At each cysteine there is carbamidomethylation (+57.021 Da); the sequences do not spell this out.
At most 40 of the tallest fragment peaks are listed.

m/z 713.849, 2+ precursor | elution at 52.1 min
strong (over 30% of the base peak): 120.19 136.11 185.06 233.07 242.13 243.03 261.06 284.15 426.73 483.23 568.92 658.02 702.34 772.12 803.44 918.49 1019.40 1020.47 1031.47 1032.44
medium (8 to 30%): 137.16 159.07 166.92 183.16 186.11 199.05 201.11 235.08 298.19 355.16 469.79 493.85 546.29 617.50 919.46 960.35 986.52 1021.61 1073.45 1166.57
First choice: EMFTDTGVYVVR(+10.01)
Estimated confidence: 99%
Alternative assignments: none
Modifications: a heavy SILAC label on R12 | Chemical formula: C57[13C]6H97N11[15N]4O20S | Theoretical neutral mass: 1425.6838 Da | Matched intensity: 41% | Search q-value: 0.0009 | From protein: Altered inheritance rate of mitochondria protein 25 (AIM25, P47140) | Measured neutral mass: 1425.683 Da | Order not fixed by the main ion series: E1-M2, G7-V8, Y9-V10
Peak annotations: 120.19 (imm(F)) | 136.11 (imm(Y)) | 185.06 (y1) | 233.07 (a2) | 918.49 (y8) | 803.44 (y7) | 284.15 (y2) | 1019.40 (y9) | 261.06 (b2) | 702.34 (y6) | 919.46 (y8 iso1) | 546.29 (y4) | 1166.57 (y10)

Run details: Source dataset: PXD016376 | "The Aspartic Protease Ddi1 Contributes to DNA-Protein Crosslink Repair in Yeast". The biological source of the sample is Saccharomyces cerevisiae. The sample: material: chromatin fraction. The peptides come from proteins digested with trypsin. Which instrument and fragmentation? Orbitrap Fusion and HCD. MS2 resolution: low (0.5 m/z tolerance).